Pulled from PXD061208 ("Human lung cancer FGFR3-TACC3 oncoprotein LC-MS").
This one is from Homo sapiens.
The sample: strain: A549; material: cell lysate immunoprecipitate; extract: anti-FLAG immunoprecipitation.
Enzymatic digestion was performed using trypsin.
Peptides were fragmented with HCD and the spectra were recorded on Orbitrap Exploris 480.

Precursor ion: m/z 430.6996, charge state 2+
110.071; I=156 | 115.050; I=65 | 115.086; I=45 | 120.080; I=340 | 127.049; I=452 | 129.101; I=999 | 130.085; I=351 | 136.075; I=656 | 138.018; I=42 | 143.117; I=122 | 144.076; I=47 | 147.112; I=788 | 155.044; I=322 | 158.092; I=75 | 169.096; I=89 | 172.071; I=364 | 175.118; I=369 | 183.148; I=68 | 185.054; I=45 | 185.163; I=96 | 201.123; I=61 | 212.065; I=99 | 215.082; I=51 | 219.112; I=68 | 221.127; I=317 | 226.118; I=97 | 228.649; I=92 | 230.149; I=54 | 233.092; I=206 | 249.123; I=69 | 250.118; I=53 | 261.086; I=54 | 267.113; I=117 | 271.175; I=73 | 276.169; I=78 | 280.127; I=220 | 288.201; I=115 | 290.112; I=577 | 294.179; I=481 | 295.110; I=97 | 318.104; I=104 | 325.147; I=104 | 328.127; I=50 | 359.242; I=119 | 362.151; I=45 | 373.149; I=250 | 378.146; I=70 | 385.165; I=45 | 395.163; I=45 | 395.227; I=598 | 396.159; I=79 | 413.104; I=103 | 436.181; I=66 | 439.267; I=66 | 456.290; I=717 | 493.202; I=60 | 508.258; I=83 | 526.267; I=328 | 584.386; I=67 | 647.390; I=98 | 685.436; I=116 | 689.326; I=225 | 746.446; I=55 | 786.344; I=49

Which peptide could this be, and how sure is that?
GNYMTFK
Probability: 0.99
Not ruled out: -

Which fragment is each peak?
120.080 immonium F; 129.101 y(1)-H2O; 130.085 y(1)-NH3; 136.075 immonium Y; 144.076 a(2); 147.112 y(1); 155.044 b(2)-NH3; 172.071 b(2); 276.169 y(2)-H2O; 294.179 y(2); 318.104 b(3)-NH3; 378.146 YMT-H2O internal; 395.227 y(3); 396.159 YMT internal; 508.258 y(4)-H2O; 526.267 y(4); 689.326 y(5); 786.344 y(6)-NH3

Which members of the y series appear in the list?
y1, y2, y3, y4 and y5.

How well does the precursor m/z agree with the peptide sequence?
That is an error of -6.0 ppm, since the calculated m/z is 430.7022.

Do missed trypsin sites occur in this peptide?
It has none.